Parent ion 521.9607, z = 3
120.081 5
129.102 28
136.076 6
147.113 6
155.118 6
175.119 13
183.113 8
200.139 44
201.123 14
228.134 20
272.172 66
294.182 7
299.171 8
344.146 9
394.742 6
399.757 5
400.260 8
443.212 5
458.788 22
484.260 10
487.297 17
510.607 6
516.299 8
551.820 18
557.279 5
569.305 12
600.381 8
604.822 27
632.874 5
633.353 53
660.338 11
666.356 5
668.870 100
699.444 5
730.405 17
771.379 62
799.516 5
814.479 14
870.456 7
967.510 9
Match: NLAYADGLRVSTRK (90%)
Molecular formula: C67H114N22O21
Monoisotopic mass: 1562.8529 Da
Mass error: +4.7 ppm
Explained intensity: 46%
Backbone bonds with an ion: 6 of 13
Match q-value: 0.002
Source protein: Uncharacterized protein (Amuc_1656, B2UM31)
Position in protein: 168-181
Protein's organism: Akkermansia muciniphila
Observed mass: 1562.860 Da
Assigned peaks:
120.081 5 none
129.102 28 y1-H2O
136.076 6 imm. Y
147.113 6 y1
155.118 6 none
175.119 13 none
183.113 8 none
200.139 44 a2
201.123 14 none
228.134 20 b2
272.172 66 none
294.182 7 none
299.171 8 b3
344.146 9 none
394.742 6 none
399.757 5 none
400.260 8 none
443.212 5 none
458.788 22 y8²⁺
484.260 10 none
487.297 17 none
510.607 6 none
516.299 8 y9²⁺
551.820 18 y10²⁺
557.279 5 none
569.305 12 none
600.381 8 none
604.822 27 none
632.874 5 none
633.353 53 y11²⁺
660.338 11 none
666.356 5 none
668.870 100 y12²⁺
699.444 5 none
730.405 17 none
771.379 62 none
799.516 5 none
814.479 14 none
870.456 7 none
967.510 9 none

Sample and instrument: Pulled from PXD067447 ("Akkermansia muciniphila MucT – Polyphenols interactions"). Species: Akkermansia muciniphila ATCC BAA-835. The sample: strain: MucT (ATCC BAA-835); material: cells; medium: basal medium; treatment: vehicle control; time: 12 h. Digestion: trypsin. Instrument: Orbitrap Exploris 480; fragmentation: HCD.